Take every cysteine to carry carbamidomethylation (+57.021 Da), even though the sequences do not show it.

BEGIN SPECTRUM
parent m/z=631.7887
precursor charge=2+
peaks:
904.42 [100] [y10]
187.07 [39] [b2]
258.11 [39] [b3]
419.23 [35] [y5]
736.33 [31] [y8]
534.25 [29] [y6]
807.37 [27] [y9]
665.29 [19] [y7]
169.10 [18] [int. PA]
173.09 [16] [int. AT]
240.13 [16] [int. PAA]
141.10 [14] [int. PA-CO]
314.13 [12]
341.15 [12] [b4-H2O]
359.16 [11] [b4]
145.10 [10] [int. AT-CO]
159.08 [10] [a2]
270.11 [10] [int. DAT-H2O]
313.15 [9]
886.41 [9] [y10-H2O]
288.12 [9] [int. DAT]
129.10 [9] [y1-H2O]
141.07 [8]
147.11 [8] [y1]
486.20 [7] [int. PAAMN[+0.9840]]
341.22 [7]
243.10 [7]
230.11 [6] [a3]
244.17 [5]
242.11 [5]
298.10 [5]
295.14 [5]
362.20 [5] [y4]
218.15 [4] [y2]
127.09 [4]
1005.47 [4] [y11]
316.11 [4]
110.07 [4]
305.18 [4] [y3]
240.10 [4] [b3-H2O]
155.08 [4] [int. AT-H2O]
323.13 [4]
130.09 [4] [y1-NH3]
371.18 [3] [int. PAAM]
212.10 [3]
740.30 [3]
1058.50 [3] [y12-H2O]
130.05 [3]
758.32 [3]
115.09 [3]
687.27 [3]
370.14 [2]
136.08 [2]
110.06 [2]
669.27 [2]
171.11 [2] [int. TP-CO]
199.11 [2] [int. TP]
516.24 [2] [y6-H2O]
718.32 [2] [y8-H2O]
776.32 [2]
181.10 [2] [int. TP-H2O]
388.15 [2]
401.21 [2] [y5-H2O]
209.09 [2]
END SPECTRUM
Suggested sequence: ADATPAAMN[+0.9840]GGSAK - very strong, 99%
PTMs: deamidation on N9
Elemental formula: C50H83N15O21S
Theoretical neutral mass: 1261.5609 Da
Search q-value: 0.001
Organism: Spodoptera frugiperda

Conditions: Organisms in this study: Spodoptera frugiperda and Trichoplusia ni. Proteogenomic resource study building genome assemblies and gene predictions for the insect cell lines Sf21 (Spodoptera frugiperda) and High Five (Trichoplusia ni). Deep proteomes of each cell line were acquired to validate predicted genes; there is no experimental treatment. Sample details: strain: Sf21; material: cells; extract: tryptic peptides, high pH reversed-phase prefractionated; method: MaxQuant Andromeda peak list, HCD FTMS. Digestion protease: trypsin. Fragment m/z values are singly charged equivalents where a charge could be assigned, and as recorded otherwise.